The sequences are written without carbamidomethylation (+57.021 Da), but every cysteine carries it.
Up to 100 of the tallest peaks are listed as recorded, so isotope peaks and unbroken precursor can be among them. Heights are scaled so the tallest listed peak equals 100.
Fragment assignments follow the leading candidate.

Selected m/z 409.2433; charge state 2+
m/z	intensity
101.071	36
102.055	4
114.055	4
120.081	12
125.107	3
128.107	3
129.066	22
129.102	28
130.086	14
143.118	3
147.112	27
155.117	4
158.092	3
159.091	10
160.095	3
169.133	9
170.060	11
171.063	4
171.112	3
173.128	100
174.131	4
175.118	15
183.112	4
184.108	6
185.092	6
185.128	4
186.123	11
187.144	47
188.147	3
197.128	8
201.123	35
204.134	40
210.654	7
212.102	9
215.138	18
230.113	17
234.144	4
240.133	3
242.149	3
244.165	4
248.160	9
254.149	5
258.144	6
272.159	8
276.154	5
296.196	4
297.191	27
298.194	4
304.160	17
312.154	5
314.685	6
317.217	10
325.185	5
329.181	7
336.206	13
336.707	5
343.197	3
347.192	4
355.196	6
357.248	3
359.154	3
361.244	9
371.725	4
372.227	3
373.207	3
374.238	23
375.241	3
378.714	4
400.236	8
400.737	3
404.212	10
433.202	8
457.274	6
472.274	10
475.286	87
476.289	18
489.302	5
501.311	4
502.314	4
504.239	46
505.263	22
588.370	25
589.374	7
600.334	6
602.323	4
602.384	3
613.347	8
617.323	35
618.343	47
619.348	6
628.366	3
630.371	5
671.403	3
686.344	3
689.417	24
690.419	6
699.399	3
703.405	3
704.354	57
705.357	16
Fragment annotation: a(2) at 101.071; b(2) at 129.066; y(1)-H2O at 129.102; y(1)-NH3 at 130.086; y(1) at 147.112; y(2)-H2O at 186.123; y(2) at 204.134; b(3)-H2O at 212.102; b(3) at 230.113; internal ITG-H2O at 254.149; internal ITG at 272.159; y(3) at 317.217; b(4)-H2O at 325.185; internal TGIG at 329.181; y(7)-H2O 2+ at 336.206; y(7)-H2O 2+ isotope at 336.707; b(4) at 343.197; y(8)-H2O 2+ at 371.725; y(8)-H2O 2+ isotope at 372.227; internal TITG at 373.207; y(4) at 374.238; y(4) isotope at 375.241; p-H2O 2+ at 400.236; p-H2O 2+ isotope at 400.737; y(5)-H2O at 457.274; y(5) at 475.286; y(5) isotope at 476.289; y(6) at 588.370; y(6) isotope at 589.374; y(7)-H2O at 671.403; y(7) at 689.417; y(7) isotope at 690.419
Likeliest peptide: GATITGIGK (prob. 0.99)
Formula: C35H64N10O12; Precursor error: +1.9 ppm; Bonds covered: 7 of 8; Protein: Uncharacterized protein LOC116287358 isoform X1 (LOC116287358, A0A6P8H366); Residues: 305-313; Order not shown by the fragments: G1-A2

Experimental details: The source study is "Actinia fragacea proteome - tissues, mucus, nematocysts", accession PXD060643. Origin (species): Actinia fragacea. Experimental condition: material: nematocysts; extract: SDT buffer protein extract, trypsin digest. Enzyme: trypsin. The instrument used was Q Exactive HF.